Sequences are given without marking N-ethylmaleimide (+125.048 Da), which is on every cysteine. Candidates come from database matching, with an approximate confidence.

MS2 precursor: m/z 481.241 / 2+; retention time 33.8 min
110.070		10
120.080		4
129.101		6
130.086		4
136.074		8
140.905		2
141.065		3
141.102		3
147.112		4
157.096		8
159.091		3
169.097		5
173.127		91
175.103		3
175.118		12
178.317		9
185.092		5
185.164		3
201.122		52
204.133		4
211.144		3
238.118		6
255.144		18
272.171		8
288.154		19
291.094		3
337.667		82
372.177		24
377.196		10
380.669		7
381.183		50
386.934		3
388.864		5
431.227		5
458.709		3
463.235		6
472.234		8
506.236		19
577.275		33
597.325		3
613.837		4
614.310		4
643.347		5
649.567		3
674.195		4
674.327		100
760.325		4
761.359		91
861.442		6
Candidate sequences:
  SLSPAEMAR [firm, 99%]
Mods: none
Formula: C39H68N12O14S
Theoretical neutral mass: 960.4699 Da
Share of listed intensity explained: 79%
Bonds covered: 6 of 8
Neutral mass: 960.467 Da
Specificity: one end was not made by the enzyme
Assignments: 141.102 internal PA-CO, 157.096 internal SP-CO, 169.097 internal PA, 173.127 a2, 175.118 y1, 185.092 internal SP, 201.122 b2, 288.154 b3, 337.667 y6^2, 372.177 y7-H2O^2, 377.196 y3, 381.183 y7^2, 472.234 precursor-H2O^2, 506.236 y4, 577.275 y5, 674.327 y6, 761.359 y7

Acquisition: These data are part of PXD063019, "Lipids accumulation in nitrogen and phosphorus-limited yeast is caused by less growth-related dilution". The study's record names Yarrowia lipolytica and Rhodotorula toruloides. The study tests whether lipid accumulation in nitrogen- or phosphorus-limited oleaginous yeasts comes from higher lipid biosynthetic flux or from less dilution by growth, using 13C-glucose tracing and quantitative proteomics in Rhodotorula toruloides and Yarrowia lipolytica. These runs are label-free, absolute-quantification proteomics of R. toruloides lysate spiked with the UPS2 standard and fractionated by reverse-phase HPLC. Experimental condition: strain: IFO0880; material: cells; method: label-free data-dependent acquisition, Orbitrap Fusion Lumos. The proteins were cleaved with trypsin. For these spectra the fragmentation method was HCD.